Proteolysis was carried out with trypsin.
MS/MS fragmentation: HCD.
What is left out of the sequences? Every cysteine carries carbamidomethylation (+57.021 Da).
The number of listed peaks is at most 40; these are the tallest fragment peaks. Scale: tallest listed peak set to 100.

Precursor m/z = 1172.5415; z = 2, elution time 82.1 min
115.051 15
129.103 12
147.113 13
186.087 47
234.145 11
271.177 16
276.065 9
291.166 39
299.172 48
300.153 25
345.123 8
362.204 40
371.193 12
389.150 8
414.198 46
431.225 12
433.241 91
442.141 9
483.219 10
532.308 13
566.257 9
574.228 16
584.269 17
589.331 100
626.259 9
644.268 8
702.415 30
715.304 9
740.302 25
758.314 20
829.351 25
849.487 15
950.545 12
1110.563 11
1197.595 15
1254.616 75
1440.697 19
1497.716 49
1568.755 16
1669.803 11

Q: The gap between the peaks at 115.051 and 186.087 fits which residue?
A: The peaks are 71.036 apart, matching alanine (A) with residue mass 71.037.

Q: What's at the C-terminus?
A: K, lysine.

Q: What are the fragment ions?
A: y(1) +K 147.113, y(2) +S 234.145, y(3) +G 291.166, y(4) +A 362.204, y(5) +A 433.241, y(6) +V 532.308, y(7) +G 589.331, y(8) +I 702.415, y(9) +F 849.487, y(11) +CT 1110.563, y(12) +S 1197.595, y(13) +G 1254.616, y(14) +W 1440.697, y(15) +G 1497.716, y(16) +A 1568.755, y(17) +T 1669.803, b(1) +(+43.01)-A 115.051, b(2) +A 186.087, b(3) +L 299.172, b(4) +D 414.198, b(5) +C 574.228, y(1)-H2O 129.103, b(7)-H2O 758.314, b(8)-H2O 829.351, a(3) 271.177, int. DC 276.065, int. ALD 300.153, int. LDC 389.150

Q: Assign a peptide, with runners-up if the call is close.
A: (+43.01)-AALDCTTAGWGSCTFIGVAAGSK (99%)

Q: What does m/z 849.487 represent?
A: The ion observed at m/z 849.487 is y(9). It represents the last 9 residues (FIGVAAGSK), charge 1+.